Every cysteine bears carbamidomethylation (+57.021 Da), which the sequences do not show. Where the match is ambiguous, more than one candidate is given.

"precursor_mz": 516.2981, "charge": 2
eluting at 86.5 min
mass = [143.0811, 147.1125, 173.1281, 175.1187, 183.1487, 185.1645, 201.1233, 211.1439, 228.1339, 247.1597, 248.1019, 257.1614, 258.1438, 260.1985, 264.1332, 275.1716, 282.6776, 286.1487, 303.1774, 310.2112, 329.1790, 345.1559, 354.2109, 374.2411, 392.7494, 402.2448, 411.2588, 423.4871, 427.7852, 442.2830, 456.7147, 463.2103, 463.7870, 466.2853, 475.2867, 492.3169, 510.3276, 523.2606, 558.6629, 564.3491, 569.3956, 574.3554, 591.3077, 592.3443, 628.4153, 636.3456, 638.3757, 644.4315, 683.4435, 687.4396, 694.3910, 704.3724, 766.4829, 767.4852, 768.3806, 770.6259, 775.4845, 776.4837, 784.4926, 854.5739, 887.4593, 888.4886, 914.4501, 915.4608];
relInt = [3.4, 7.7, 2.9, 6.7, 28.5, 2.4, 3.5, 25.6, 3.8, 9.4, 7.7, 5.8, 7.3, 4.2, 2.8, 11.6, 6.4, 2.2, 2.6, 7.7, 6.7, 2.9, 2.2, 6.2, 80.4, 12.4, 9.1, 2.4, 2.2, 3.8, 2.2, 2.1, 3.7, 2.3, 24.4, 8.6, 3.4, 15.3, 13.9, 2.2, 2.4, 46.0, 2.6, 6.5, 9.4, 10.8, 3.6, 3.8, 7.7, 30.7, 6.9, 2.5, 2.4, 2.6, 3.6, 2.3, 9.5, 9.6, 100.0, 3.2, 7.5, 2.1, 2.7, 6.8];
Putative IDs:
1) (+43.01)-GFPLVTVQK | 99%
Modifications: carbamylation on the N-terminus; Precursor error: +0.5 ppm; Cleavages seen: 8 of 8; Species: Homo sapiens; Precursor neutral mass: 1030.582 Da
What each peak is:
y1 147.11
int VT-CO 173.13
int PL-CO 183.15
int VT 201.12
int PL 211.14
int VQ 228.13
b2 248.10
y2-H2O 257.16
y2-NH3 258.14
y2 275.17
int PLV 310.21
int TVQ 329.18
b3 345.16
y3 374.24
y7^2 392.75
int PLVT 411.26
y8^2 466.29
y4 475.29
int PLVTV 510.33
y5 574.36
y6 687.44
y7-H2O 766.48
y7 784.49

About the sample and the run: Sample source (organism): Homo sapiens. Sample details: strain: NB4; material: cells; medium: RPMI-1640; method: label-free nanoLC-MS/MS, Q Exactive, Top10 HCD. Proteins were cut into peptides with trypsin. Fragmentation: HCD.